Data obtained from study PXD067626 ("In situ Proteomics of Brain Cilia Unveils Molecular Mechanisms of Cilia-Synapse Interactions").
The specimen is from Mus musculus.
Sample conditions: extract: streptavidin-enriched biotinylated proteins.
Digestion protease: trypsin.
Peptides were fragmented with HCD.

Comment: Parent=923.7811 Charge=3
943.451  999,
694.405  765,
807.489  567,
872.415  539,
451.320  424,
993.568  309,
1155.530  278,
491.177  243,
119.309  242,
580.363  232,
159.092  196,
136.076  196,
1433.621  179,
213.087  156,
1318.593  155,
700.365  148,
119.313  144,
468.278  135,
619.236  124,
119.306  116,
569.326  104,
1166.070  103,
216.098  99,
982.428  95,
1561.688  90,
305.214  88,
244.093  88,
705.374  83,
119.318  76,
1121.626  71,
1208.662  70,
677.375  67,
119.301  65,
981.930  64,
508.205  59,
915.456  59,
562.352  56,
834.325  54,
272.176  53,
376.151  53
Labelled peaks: 136.076 is imm Y | 159.092 is imm W | 213.087 is int. PD | 216.098 is int. QS | 244.093 is int. DQ | 305.214 is whole tag | 376.151 is int. PDY | 451.320 is y1+ | 468.278 is b1+ | 491.177 is int. PDYD | 562.352 is y2-H2O+ | 569.326 is b2+ | 580.363 is y2+ | 619.236 is int. PDYDQ | 677.375 is y3-NH3+ | 694.405 is y3+ | 700.365 is b3+ | 807.489 is y4+ | 872.415 is b5+ | 915.456 is a6+ | 943.451 is b6+ | 993.568 is y5+ | 1121.626 is y6+ | 1155.530 is b8+ | 1208.662 is y7+ | 1318.593 is b9+ | 1433.621 is b10+ | 1561.688 is b11+
Best candidate: (+304.21)-YTMGDAPDYDQSQWLNEK(+304.21) [high, 99%]
Mods: a TMTpro tag on the N-terminus and a TMTpro tag on K18
Chemical formula: C110[13C]14H183N25[15N]4O40S
Share of listed intensity explained: 85%
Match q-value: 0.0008
Residues whose order the peaks leave open: G4-D5, P7-D8